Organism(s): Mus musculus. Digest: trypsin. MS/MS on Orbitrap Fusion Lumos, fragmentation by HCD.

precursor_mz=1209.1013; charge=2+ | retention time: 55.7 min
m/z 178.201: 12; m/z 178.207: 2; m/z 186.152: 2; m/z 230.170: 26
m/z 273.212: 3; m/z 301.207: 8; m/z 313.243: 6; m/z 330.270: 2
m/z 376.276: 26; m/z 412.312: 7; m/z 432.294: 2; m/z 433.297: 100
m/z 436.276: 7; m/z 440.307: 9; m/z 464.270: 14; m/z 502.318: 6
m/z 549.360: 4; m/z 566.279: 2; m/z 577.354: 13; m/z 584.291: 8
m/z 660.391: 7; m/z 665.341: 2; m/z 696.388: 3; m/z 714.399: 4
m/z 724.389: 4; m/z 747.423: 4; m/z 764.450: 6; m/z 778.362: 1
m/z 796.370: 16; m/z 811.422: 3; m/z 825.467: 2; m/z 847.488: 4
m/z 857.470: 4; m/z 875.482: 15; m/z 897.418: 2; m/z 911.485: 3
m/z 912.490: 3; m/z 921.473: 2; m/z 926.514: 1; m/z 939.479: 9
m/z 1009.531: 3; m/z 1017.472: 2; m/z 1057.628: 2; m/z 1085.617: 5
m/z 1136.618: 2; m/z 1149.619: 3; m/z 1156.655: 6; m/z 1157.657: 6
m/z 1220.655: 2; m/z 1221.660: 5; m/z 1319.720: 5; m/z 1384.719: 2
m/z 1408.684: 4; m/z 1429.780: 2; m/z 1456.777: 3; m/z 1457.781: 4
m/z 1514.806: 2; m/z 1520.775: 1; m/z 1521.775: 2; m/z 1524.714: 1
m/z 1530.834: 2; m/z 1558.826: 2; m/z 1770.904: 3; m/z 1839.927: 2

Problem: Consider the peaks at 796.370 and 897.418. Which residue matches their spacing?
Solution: The observed gap, 101.048, agrees with the residue mass of threonine (T), 101.048.

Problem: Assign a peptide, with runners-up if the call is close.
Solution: (tmt)-AYLM(ox)SQPLAYHTPDC(triox)GK(tmt)
Posterior probability: 90%
Next best: none close

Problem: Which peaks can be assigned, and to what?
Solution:
whole tag 230.170
a1 273.212
b1 301.207
y1 376.276
y2 433.297
a2 436.276
b2 464.270
a3 549.360
y3-H2O 566.279
b3 577.354
y3 584.291
b4-CH4SO 660.391
b4 724.389
b5-CH4SO 747.423
y5-H2O 778.362
y5 796.370
b5 811.422
b6-CH4SO 875.482
y6 897.418
a6 911.485
b6-H2O 921.473
b6 939.479
b8-CH4SO 1085.617
b8 1149.619
b9-CH4SO 1156.655
b9-CH4SO isotope 1157.657
b9 1220.655
b10-CH4SO 1319.720
b11-CH4SO 1456.777
b11-CH4SO isotope 1457.781
b11 1520.775
b11 isotope 1521.775

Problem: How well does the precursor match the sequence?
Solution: The theoretical value, m/z 1209.0977, yields a relative error of +3.0 ppm.

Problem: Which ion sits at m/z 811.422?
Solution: What appears at m/z 811.422 is b5, namely the first 5 residues (AYLMS), charge 1+.

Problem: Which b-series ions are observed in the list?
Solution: b1, b2, b3, b4, b5, b6, b8, b9 and b11.